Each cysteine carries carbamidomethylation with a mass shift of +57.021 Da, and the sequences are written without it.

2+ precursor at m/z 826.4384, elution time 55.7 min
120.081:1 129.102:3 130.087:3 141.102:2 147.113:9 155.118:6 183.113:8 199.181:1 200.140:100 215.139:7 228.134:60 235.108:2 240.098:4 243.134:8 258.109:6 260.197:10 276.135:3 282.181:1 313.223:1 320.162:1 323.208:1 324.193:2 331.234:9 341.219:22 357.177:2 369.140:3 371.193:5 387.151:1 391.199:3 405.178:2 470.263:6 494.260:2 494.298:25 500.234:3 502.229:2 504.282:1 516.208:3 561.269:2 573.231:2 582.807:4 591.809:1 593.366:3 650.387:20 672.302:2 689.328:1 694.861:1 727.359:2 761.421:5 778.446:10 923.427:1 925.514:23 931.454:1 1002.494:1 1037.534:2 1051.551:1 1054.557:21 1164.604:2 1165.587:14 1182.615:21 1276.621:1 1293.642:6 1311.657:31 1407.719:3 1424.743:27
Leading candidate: NILEQEFQGVYALK
ID confidence: firm
PTMs: none; Elemental formula: C76H118N18O23; Monoisotopic mass: 1650.8617 Da; Mass error: +0.3 ppm; Share of listed intensity explained: 92%; Cleavages seen: 12 of 13; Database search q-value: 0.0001; Neutral mass: 1650.862 Da
Fragment annotation: 200.140 is a2, 228.134 is b2, 1311.657 is y11, 1424.743 is y12, 494.298 is y4, 925.514 is y8, 341.219 is b3, 1182.615 is y10, 1054.557 is y9, 650.387 is y6, 1165.587 is y10-NH3, 778.446 is y7, 260.197 is y2, 147.113 is y1, 331.234 is y3, 243.134 is internal LE, 215.139 is internal LE-CO, 470.263 is b4, 1293.642 is y11-H2O, 258.109 is internal EQ, 371.193 is internal LEQ, 761.421 is y7-NH3, 582.807 is y10-H2O++, 240.098 is internal EQ-H2O, 129.102 is y1-H2O, 593.366 is y5, 276.135 is internal FQ, 391.199 is internal GVYA, 130.087 is y1-NH3, 1407.719 is y12-NH3, 369.140 is internal EQE-H2O, 500.234 is internal LEQE, 324.193 is b3-NH3, 1037.534 is y9-NH3, 405.178 is internal QEF, 235.108 is internal YA, 1164.604 is y10-H2O, 727.359 is b6, 313.223 is a3, 120.081 is imm F, 591.809 is y10++, 323.208 is b3-H2O, 387.151 is internal EQE, 320.162 is internal GVY, 1002.494 is b8

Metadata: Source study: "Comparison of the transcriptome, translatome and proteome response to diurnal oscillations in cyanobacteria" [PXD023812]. Sample: Synechocystis sp. PCC 6803 substr. GT-I. Sample details: strain: PCC 6803 substrain GT-I; material: cells; medium: BG-11; setting: turbidostat photobioreactor, artificial day-night light regime, 7% CO2. Proteolytic enzyme: trypsin. Instrument used: Q Exactive HF. Fragmentation used: HCD.